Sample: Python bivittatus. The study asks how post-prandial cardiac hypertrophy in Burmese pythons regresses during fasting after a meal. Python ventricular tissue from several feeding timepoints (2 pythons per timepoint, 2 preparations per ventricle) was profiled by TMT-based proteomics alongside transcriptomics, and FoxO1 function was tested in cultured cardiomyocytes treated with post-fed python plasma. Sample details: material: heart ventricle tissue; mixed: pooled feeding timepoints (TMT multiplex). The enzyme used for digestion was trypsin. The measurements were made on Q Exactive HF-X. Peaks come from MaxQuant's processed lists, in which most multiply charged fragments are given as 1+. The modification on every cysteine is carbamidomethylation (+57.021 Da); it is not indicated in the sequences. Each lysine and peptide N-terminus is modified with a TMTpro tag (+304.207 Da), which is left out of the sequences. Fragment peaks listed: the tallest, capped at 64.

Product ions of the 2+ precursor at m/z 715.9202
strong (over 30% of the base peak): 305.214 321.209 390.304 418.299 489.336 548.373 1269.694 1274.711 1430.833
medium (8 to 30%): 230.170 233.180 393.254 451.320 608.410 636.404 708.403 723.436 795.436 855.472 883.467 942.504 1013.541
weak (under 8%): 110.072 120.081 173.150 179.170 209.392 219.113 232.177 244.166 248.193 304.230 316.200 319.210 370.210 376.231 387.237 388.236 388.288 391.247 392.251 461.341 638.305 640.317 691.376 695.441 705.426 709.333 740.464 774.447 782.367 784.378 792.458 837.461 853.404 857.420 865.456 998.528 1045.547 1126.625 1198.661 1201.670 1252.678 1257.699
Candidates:
#1 IAFSCPK (confidence 0.99)
Modified residues: only the fixed ones; Chemical formula: C53[13C]14H109N11[15N]4O16S; Monoisotopic mass: 1429.8249 Da; Error: +0.7 ppm; Explained intensity: 63%; Cleavages seen: 6 of 6; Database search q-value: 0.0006; From protein: Glyoxalase domain-containing protein 4 (GLOD4, A0A9F2WKH8); Organism: Python bivittatus; Order not shown by the fragments: none
Peaks accounted for:
y2 548.373
b1 418.299
prec 1430.833
b2 489.336
cleaved tag 305.214
a1 390.304
y6 1013.541
b3 636.404
y4 795.436
y3 708.403
b5 883.467
b4 723.436
y5 942.504
a5 855.472
y1 451.320
a3 608.410
b5-H2O 865.456
b4-H2O 705.426
a4 695.441
immonium F 120.081
a2 461.341
y3-NH3 691.376
internal-AF 219.113